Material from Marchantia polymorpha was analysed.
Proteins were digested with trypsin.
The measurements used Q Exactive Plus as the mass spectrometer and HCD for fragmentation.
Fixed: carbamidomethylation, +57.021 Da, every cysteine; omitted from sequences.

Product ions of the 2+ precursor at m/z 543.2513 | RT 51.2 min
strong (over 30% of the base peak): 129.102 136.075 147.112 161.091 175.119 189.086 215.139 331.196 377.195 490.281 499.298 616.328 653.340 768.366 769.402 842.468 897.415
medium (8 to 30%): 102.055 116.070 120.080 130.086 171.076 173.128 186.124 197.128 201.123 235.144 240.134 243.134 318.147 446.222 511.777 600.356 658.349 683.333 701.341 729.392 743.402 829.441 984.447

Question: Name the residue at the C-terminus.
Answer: Arginine [R].

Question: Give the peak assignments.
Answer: 175.119 (y1 +R), 377.195 (y3 +AM), 490.281 (y4 +L), 653.340 (y5 +Y), 768.366 (y6 +D), 897.415 (y7 +E), 984.447 (y8 +S), 189.086 (b2 +TS), 171.076 (b2-H2O), 161.091 (a2), 102.055 (imm(E)), 136.075 (imm(Y))

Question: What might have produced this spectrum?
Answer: TSEDYLAMR
Reliability: secure, 99%

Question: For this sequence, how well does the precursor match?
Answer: The expected m/z is 543.2502, making the error +2.0 ppm.

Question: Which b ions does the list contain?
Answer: b2.